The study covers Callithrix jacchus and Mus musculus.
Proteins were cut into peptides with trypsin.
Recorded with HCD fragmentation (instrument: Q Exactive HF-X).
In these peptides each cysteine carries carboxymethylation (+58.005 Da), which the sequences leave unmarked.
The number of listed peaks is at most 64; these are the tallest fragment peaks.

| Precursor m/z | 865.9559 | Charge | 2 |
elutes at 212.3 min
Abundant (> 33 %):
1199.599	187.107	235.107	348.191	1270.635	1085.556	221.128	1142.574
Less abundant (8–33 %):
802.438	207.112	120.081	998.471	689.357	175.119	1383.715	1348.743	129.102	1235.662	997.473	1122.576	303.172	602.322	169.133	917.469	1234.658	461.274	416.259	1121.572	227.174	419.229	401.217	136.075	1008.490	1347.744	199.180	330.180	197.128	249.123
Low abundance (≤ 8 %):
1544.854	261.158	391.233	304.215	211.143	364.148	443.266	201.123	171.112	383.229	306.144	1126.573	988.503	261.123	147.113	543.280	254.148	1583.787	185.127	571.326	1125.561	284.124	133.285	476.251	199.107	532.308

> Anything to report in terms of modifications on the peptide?
No, there is none to report.

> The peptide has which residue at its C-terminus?
Arginine, i.e. R.

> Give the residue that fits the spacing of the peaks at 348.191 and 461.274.
Between the peaks lies a gap of 113.083, matching leucine or isoleucine (L/I), for which the residue mass is 113.084.

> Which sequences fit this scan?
{"SFILAGGPADLSGELQR": "confident"}

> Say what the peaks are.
[(175.119, "y1"), (416.259, "y3"), (602.322, "y5"), (689.357, "y6"), (802.438, "y7"), (917.469, "y8"), (988.503, "y9"), (1085.556, "y10"), (543.280, "y10²⁺"), (1142.574, "y11"), (1199.599, "y12"), (1270.635, "y13"), (1383.715, "y14"), (235.107, "b2"), (348.191, "b3"), (461.274, "b4"), (532.308, "b5"), (1125.561, "y11-NH3"), (330.180, "b3-H2O"), (443.266, "b4-H2O"), (571.326, "b6-H2O"), (207.112, "a2"), (185.127, "int LA"), (199.180, "int IL-CO"), (201.123, "int LS"), (227.174, "int IL"), (261.158, "int FI"), (284.124, "int PAD"), (120.081, "immonium F"), (1126.573, "y11-NH3 iso1")]

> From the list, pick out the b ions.
b2, b3, b4 and b5.

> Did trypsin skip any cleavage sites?
None were missed.

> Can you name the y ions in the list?
y1, y3, y5, y6, y7, y8, y9, y10, y11, y12, y13 and y14.